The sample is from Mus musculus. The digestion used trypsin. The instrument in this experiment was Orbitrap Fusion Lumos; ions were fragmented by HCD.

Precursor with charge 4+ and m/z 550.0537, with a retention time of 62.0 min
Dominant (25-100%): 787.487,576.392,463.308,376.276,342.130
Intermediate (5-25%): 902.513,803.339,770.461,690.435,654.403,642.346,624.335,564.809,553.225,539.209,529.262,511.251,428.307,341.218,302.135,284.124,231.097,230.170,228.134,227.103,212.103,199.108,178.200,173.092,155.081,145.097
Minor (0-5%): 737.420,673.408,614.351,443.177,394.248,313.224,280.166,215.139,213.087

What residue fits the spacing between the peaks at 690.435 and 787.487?
The gap is 97.052, which matches proline (P), residue mass 97.053.

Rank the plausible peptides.
ATEIGGILVNTPEDPNLSK[TMT6plex] - secure, 99%

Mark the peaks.
145.097 [a2]; 155.081 [b2-H2O]; 173.092 [b2]; 199.108 [int. TP]; 212.103 [int. PN]; 213.087 [int. DP]; 227.103 [int. PE]; 228.134 [int. NL]; 230.170 [intact tag]; 231.097 [int. TE]; 284.124 [b3-H2O]; 302.135 [b3]; 341.218 [int. IGGI]; 342.130 [int. PED]; 376.276 [y1]; 394.248 [y5(2+)]; 443.177 [int. TPED]; 463.308 [y2]; 511.251 [b6-H2O]; 529.262 [b6]; 553.225 [int. PEDPN]; 564.809 [y8(2+)]; 576.392 [y3]; 614.351 [a7]; 624.335 [b7-H2O]; 642.346 [b7]; 673.408 [y4-NH3]; 690.435 [y4]; 737.420 [b8-H2O]; 770.461 [y5-NH3]; 787.487 [y5]; 902.513 [y6]